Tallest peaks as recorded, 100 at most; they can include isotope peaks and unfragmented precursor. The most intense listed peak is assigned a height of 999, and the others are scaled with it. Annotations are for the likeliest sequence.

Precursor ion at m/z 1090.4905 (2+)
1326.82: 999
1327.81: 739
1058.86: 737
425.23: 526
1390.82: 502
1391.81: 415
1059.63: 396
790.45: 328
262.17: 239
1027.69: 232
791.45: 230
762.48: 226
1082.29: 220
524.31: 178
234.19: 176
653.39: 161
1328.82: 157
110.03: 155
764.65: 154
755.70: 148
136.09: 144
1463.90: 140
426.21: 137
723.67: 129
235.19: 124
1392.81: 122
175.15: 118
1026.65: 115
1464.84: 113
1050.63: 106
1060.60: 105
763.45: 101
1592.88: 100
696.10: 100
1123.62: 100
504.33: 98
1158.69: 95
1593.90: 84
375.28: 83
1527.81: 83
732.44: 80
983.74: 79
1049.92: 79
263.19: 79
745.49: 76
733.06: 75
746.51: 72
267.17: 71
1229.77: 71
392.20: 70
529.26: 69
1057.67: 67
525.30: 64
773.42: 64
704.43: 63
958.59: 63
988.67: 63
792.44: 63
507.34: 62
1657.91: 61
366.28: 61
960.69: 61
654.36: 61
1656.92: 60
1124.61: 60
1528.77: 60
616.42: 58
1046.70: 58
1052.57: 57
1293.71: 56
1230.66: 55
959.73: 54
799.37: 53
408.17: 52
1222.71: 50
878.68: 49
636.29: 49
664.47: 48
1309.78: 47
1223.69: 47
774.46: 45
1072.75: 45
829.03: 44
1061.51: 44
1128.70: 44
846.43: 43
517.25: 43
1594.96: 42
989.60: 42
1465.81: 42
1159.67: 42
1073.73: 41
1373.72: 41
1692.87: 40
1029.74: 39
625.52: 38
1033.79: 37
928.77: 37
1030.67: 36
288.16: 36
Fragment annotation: 110.03 imm(H); 136.09 imm(Y); 175.15 y1; 234.19 a2; 262.17 b2; 375.28 y3; 408.17 b3-17; 425.23 b3; 426.21 b3 13C; 504.33 y4; 507.34 b4-17; 524.31 b4; 525.30 b4 13C; 616.42 y5-17; 625.52 a5; 636.29 b5-17; 653.39 b5; 654.36 b5 13C; 696.10 y13^2; 704.43 y6; 762.48 a6; 764.65 y14^2; 790.45 b6; 791.45 y7; 792.44 y7 13C; 829.03 y15^2; 878.68 y16^2; 958.59 b8; 1052.57 y9; 1057.67 b9; 1123.62 y10; 1124.61 y10 13C; 1128.70 b10; 1222.71 y11; 1223.69 y11 13C; 1293.71 y12; 1373.72 y13-17; 1390.82 y13; 1391.81 y13 13C; 1527.81 y14; 1528.77 y14 13C; 1656.92 y15; 1657.91 y15 13C
Leading candidate: NFYVEHPAVANM(+15.99)SAEEAER
Confidence: 99%
Modified residues: oxidation on M12
Precursor error: +1.1 ppm
Explained intensity: 44%
Backbone bonds with an ion: 14 of 18
From protein: RNA helicase (DDX17, S8EZK1)
Position in protein: 91-109
Order taken from the database: N1-F2, N11-M12, A14-E15, A17-E18

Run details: In terms of species, the sample is from Toxoplasma gondii. Protease used: trypsin. The spectra were recorded on Orbitrap Eclipse. Fragment masses are of low resolution, good to about 0.5 m/z.